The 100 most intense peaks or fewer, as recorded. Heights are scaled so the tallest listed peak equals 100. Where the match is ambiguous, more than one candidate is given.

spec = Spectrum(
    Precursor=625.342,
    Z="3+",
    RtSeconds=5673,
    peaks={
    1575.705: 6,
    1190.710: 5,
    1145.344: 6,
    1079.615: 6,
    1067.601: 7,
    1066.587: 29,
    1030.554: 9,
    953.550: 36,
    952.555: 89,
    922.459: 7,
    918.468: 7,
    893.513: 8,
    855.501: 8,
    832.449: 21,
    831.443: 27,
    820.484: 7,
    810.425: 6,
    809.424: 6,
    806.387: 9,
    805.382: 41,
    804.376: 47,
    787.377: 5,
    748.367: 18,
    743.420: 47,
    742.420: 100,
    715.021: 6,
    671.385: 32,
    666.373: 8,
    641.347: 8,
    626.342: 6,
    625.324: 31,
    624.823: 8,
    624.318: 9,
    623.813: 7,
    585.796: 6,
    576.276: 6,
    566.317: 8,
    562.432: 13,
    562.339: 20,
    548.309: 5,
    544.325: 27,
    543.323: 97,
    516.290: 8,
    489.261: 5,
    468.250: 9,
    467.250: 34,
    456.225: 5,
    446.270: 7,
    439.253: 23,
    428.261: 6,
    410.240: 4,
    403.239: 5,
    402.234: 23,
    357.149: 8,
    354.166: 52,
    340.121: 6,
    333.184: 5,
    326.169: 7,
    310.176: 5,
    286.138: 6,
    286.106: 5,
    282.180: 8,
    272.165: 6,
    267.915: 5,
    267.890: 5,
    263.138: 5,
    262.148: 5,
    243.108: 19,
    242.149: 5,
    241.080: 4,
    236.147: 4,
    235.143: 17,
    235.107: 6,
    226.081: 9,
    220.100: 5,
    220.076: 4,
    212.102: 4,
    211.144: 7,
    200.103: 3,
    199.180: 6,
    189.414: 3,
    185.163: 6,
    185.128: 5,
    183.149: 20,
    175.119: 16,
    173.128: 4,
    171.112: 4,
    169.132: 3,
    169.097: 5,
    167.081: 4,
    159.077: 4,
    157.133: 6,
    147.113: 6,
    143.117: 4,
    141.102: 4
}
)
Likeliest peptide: [-17.0265]-QELLVNQNPIAQPLASR - high, 99%
Mods: cyclisation to pyroglutamate on the N-terminus
Chemical formula: C82H136N24O26
Bond coverage: 14 of 16
Organism: Homo sapiens
Order taken from the database: Q1-E2, N6-Q7
Assigned peaks: 157.133 (internal IA-CO); 159.077 (internal AS); 175.119 (y1); 183.149 (internal PI-CO); 185.128 (internal IA); 200.103 (internal AQ); 211.144 (internal PI); 212.102 (internal NP); 241.080 (b2); 243.108 (internal NQ); 262.148 (y2); 272.165 (y5++); 282.180 (internal PIA); 326.169 (a3); 333.184 (y3); 354.166 (b3); 357.149 (internal NQN); 410.240 (internal PIAQ); 428.261 (y8++); 439.253 (a4); 446.270 (y4); 467.250 (b4); 468.250 (b4 M+1); 543.323 (y5); 544.325 (y5 M+1); 548.309 (b5-H2O); 566.317 (b5); 671.385 (y6); 742.420 (y7); 743.420 (y7 M+1); 855.501 (y8); 922.459 (b8); 952.555 (y9); 1066.587 (y10)

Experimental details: The sample material stems from Homo sapiens. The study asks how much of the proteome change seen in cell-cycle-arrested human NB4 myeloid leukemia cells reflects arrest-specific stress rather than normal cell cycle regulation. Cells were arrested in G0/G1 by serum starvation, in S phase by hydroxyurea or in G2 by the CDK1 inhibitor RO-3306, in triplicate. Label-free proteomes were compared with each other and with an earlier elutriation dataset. Sample conditions: strain: NB4; material: cells; medium: RPMI-1640; method: label-free nanoLC-MS/MS, Q Exactive, Top10 HCD. Ion dissociation was performed by HCD.